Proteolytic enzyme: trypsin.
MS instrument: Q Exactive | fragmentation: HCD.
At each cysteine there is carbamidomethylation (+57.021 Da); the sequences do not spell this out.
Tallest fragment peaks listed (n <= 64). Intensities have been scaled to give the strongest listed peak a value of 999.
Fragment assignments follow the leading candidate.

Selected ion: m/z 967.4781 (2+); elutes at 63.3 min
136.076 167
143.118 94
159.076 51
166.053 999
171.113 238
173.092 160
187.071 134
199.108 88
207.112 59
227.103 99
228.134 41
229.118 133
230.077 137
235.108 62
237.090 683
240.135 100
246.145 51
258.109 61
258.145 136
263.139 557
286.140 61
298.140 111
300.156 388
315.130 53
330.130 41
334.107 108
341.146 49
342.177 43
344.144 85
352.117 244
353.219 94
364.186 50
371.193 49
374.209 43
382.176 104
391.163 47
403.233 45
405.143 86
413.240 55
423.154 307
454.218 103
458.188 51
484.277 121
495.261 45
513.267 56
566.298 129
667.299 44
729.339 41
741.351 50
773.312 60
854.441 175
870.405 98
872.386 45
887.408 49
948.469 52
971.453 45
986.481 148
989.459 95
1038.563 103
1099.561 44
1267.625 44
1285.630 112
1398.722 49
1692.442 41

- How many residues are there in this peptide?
  19 residues.

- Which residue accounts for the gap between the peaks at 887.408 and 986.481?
  It works out to 99.073, which fits valine (V) (residue mass 99.068).

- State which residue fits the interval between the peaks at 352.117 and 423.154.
  The gap amounts to 71.037; the matching residue is alanine (A) at residue mass 71.037.

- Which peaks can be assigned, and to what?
  y1 166.053, y2 237.090, y3 352.117, y4 423.154, y9 948.469, b2 171.113, b3 258.145, b9 887.408, b10 986.481, b11 1099.561, b13 1285.630, b14 1398.722, y2-CH4SO 173.092, y3-H2O 334.107, y4-H2O 405.143, b3-H2O 240.135, b4-H2O 353.219, b13-H2O 1267.625, a2 143.118, AS internal 159.076, GE internal 187.071, EV internal 229.118, ND internal 230.077, ADA internal 258.109, IGE internal 300.156, DEV internal 344.144, IADA internal 371.193, IGEL internal 413.240, NDEV internal 458.188

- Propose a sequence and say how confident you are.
  VASISANDEVIGELIADAM(ox) (0.99)